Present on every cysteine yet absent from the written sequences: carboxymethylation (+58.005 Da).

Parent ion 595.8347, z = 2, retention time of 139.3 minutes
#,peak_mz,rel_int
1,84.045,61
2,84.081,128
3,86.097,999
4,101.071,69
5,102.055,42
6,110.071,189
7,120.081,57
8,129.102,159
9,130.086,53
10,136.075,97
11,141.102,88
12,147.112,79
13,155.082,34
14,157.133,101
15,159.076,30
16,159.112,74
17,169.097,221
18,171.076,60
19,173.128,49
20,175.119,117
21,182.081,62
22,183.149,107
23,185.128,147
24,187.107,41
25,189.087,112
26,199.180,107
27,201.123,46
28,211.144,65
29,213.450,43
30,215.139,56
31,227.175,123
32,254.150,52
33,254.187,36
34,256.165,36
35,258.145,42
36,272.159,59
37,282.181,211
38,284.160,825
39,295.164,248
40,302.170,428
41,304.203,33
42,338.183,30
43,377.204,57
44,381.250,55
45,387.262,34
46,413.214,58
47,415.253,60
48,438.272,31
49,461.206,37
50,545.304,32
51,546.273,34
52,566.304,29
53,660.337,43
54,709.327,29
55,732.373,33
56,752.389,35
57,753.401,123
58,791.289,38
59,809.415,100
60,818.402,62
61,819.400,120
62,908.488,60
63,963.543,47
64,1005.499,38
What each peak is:
- 175.119: y(1) +R
- 753.401: y(7)
- 377.204: y(7)++
- 963.543: y(9) +PL
- 438.272: b(5)
- 101.071: a(2)
- 381.250: internal-AVPL
- 86.097: immonium L/I
- 110.071: immonium H
Leading candidate: GAVPLPTVSGHR
Confidence in the match: 0.90
Modified residues: none | Molecular formula: C52H87N17O15 | Calculated monoisotopic mass: 1189.6568 Da | Intensity explained: 25% | Bonds covered: 3 of 11 | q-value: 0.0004 | Protein match: Microtubule associated protein 1A (MAP1A, F7HYN0) | Organism: Callithrix jacchus | Order not fixed by the main ion series: G1-V3, P4-L5, P6-H11

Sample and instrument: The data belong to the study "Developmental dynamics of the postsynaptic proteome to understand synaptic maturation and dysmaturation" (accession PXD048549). Organisms in this study: Callithrix jacchus and Mus musculus. Proteolytic enzyme: trypsin. Which instrument and fragmentation? Q Exactive HF-X and HCD.